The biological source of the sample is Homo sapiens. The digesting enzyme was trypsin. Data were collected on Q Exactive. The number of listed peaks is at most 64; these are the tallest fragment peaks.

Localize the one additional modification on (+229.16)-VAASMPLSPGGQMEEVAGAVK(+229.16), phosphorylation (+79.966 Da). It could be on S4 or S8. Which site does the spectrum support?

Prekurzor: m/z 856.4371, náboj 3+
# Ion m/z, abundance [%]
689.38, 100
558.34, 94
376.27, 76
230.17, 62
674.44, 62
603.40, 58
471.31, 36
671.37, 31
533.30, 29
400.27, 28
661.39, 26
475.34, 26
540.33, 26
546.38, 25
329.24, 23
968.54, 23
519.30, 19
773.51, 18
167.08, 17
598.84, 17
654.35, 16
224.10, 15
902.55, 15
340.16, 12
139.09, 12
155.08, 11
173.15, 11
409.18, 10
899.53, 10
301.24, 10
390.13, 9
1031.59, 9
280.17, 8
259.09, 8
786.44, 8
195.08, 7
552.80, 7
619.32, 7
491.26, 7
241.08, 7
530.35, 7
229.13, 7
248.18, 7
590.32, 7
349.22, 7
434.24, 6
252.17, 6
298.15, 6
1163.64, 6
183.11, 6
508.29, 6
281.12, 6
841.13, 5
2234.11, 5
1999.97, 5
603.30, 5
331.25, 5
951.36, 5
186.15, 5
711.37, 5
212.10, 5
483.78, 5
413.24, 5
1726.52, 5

For b4+ at 558.34, b5+ at 689.38 and b7+ at 899.53, S8 gives a match and placement on S4 gives none. The peptide is (+229.16)-VAASMPLS(+79.97)PGGQMEEVAGAVK(+229.16); the site is S8.

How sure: 0.99
Matched peaks: 376.27 is y1+ +K(+229.16), 475.34 is y2+ +V, 546.38 is y3+ +A, 603.40 is y4+ +G, 674.44 is y5+ +A, 773.51 is y6+ +V, 902.55 is y7+ +E, 1031.59 is y8+ +E, 329.24 is b1+ +(+229.16)-V, 400.27 is b2+ +A, 471.31 is b3+ +A, 558.34 is b4+ +S, 689.38 is b5+ +M, 786.44 is b6+ +P, 899.53 is b7+ +L, 540.33 is b4-H2O+, 671.37 is b5-H2O+, 968.54 is b8-H3PO4+, 301.24 is a1+, 530.35 is a4+, 661.39 is a5+, 155.08 is int. PG, 212.10 is int. PGG, 241.08 is int. EE-H2O, 259.09 is int. EE, 340.16 is int. PGGQ, 390.13 is int. MEE, 230.17 is tag ion